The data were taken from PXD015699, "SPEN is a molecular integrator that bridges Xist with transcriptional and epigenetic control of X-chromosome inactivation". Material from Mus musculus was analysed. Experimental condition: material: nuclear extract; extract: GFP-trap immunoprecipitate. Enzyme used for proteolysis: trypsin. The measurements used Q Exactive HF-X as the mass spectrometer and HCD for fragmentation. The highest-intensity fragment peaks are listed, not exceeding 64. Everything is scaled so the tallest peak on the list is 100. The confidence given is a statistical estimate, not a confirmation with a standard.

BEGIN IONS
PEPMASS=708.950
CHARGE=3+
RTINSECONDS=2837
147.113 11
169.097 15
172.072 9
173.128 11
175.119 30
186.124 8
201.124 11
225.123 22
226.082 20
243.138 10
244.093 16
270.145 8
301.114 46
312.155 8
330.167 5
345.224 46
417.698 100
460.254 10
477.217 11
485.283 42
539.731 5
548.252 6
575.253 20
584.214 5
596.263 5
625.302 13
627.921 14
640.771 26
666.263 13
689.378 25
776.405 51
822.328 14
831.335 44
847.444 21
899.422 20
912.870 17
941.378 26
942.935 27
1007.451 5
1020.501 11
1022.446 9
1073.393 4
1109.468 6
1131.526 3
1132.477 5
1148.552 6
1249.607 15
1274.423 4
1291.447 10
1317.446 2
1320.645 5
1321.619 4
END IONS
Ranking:
- [+42.0106]-SNGYEDHMAEDCRDDIGR [99%]
Molecular formula: C83H125N27O35S2
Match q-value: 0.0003
Organism: Mus musculus
Measured neutral mass: 2123.828 Da
Fragment assignments:
y7++ 417.698
b3 301.114
y3 345.224
y14++ 831.335
y1 175.119
y16++ 941.378
y11++ 640.771
b2-H2O 226.082
y10++ 575.253
y15++ 912.870
b2 244.093
y16+++ 627.921
y14-H2O++ 822.328
y4 460.254
b11 1291.447
internal NG 172.072
y10-NH3 1132.477
y9++ 539.731
b11-NH3 1274.423